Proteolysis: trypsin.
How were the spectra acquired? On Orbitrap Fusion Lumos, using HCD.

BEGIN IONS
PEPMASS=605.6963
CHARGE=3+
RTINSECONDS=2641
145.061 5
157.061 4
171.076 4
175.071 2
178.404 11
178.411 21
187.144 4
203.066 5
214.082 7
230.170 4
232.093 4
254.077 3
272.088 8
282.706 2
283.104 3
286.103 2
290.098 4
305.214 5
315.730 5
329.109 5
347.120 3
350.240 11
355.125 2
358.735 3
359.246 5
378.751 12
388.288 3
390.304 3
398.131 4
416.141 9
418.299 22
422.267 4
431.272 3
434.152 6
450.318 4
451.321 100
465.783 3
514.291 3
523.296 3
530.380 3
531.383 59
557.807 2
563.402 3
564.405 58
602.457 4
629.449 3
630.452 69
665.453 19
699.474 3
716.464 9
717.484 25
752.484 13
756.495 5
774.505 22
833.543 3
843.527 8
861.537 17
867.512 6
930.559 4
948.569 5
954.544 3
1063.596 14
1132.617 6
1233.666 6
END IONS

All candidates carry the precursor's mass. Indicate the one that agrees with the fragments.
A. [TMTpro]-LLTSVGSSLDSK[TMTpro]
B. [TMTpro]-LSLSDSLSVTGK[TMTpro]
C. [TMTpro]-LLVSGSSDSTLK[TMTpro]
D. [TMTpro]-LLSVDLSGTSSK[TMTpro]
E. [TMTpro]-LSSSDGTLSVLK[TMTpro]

Option C: [TMTpro]-LLVSGSSDSTLK[TMTpro].

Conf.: 99%
Assigned peaks: y1 = 451.32, b3 = 630.45, b2 = 531.38, y2 = 564.41, b4 = 717.48, b1 = 418.30, b5 = 774.51, y3 = 665.45, b6 = 861.54, b8 = 1063.60, y4 = 752.48, b6-18 = 843.53, int. SSD-18 = 272.09, int. SGS-18 = 214.08, b10-18 = 1233.67, y5 = 867.51, b9-18 = 1132.62, b5-18 = 756.50, int. SD = 203.07, cleaved tag = 305.21, int. SG = 145.06, b7 = 948.57, int. SSD = 290.10, int. SS-18 = 157.06, int. SGS = 232.09, b7-18 = 930.56, a3 = 602.46, a1 = 390.30, b4-18 = 699.47, a6 = 833.54, y6 = 954.54, int. GSSD = 347.12, int. SS = 175.07, y2^2+ = 282.71